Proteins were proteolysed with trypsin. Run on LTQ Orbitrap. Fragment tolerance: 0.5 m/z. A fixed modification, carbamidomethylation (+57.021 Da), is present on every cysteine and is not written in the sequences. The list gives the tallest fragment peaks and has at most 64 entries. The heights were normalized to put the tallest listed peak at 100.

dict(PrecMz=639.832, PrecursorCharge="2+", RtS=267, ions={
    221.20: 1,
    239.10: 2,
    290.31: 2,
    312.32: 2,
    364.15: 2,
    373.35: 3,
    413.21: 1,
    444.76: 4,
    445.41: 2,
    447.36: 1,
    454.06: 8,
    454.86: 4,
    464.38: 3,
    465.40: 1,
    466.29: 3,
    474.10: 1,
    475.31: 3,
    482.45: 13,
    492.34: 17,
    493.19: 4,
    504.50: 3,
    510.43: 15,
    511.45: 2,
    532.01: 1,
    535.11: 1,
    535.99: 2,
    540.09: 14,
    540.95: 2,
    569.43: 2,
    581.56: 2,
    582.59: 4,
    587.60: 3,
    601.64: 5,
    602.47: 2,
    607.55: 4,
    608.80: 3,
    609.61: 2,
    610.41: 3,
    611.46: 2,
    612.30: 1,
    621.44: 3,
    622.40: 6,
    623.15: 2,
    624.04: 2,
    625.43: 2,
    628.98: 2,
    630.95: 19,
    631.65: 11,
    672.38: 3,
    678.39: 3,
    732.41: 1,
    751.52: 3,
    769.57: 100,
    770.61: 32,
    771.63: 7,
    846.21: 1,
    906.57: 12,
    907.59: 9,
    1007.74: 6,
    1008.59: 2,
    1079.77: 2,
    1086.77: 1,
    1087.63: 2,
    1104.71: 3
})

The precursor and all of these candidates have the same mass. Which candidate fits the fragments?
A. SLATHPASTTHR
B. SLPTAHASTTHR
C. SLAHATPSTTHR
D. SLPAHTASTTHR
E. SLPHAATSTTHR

Option A: SLATHPASTTHR. Series b and y, matched ions: 15 for A, 8 for B, 9 for C, 8 for D and 6 for E.

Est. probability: 99%
Marked peaks:
312.32 → y2
601.64 → y5
672.38 → y6
769.57 → y7
906.57 → y8
454.06 → y8(2+)
1007.74 → y9
504.50 → y9(2+)
540.09 → y10(2+)
373.35 → b4
510.43 → b5
607.55 → b6
678.39 → b7
1104.71 → b11
751.52 → y7-H2O
492.34 → b5-H2O
482.45 → a5
630.95 → p-H2O(2+)
493.19 → b5-H2O iso1
511.45 → b5 iso1
602.47 → y5 iso1
770.61 → y7 iso1
1008.59 → y9 iso1